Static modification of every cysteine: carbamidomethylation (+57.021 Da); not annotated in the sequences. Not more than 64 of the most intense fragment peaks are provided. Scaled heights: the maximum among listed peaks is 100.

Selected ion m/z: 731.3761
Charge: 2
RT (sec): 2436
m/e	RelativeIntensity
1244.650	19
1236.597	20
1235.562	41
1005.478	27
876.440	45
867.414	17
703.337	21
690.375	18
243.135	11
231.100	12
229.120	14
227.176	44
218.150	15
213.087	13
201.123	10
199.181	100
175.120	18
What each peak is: 199.18 is a2 | 201.12 is y2-NH3 | 218.15 is y2 | 227.18 is b2 | 243.14 is LE internal | 690.38 is y7 | 876.44 is y9 | 1005.48 is y10 | 1235.56 is y12
Assignment: LLETEGENSATVAK (90%)
Formula: C61H104N16O25 | Calculated monoisotopic mass: 1460.7359 Da | Mass error: +1.2 ppm | Intensity explained: 70% | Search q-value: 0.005 | Precursor neutral mass: 1460.738 Da | Order not shown by the fragments: E3-T4, G6-E7, N8-V12, A13-K14

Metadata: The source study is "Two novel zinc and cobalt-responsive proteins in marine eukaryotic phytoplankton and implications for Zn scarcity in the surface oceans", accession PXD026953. Conditions of this sample: organism: Thalassiosira pseudonana; strain: CCMP1335; material: whole cells; treatment: cobalt added (no zinc); time: log phase; medium: EDTA-buffered trace metal seawater medium. Cleavage enzyme: trypsin. Analysis was carried out on Q Exactive.